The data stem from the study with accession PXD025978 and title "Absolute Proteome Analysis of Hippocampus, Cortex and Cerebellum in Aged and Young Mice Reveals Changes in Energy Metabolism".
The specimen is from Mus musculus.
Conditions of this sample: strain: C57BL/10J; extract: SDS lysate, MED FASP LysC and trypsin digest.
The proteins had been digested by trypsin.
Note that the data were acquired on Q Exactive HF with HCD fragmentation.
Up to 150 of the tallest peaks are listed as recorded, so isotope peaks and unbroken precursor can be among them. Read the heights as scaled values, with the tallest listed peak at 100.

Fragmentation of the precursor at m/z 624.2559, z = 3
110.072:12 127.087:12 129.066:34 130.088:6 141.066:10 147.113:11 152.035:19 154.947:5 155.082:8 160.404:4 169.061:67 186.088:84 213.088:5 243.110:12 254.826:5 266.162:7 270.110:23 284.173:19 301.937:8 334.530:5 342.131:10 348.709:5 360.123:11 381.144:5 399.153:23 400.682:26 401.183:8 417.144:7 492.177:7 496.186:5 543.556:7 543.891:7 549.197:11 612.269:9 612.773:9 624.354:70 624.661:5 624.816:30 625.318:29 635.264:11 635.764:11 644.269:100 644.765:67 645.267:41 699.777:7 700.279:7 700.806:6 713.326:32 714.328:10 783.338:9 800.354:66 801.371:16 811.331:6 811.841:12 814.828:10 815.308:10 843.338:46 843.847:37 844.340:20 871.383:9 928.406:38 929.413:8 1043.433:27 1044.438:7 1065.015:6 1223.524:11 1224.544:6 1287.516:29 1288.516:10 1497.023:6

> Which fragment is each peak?
110.072 imm H, 127.087 internal GP-CO, 129.066 internal GA, 130.088 y1-NH3, 147.113 y1, 155.082 internal GP, 169.061 b2-NH3, 186.088 b2, 213.088 internal PD, 243.110 b3, 266.162 y2-H2O, 270.110 internal GPD, 284.173 y2, 342.131 internal PDE, 360.123 internal PM[+15.9949]D, 399.153 internal GPDE, 400.682 y7++, 401.183 y7++ isotope, 417.144 internal PM[+15.9949]DG, 543.556 y15+++, 543.891 y15+++ isotope, 612.269 y12-CH4SO++, 612.773 y12-CH4SO++ isotope, 635.264 y12-H2O++, 635.764 y12-H2O++ isotope, 644.269 y12++, 644.765 y12++ isotope, 645.267 y12++ 2nd isotope, 699.777 y13-H2O++, 700.279 y13-NH3++, 713.326 y6, 714.328 y6 isotope, 783.338 y7-NH3, 800.354 y7, 814.828 y15++, 843.338 y16++, 843.847 y16++ isotope, 871.383 y8, 928.406 y9, 929.413 y9 isotope, 1043.433 y10, 1044.438 y10 isotope, 1223.524 y12-CH4SO, 1287.516 y12, 1288.516 y12 isotope

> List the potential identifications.
GQGPDEPM[+15.9949]DGASGENEHK
Confidence: 99%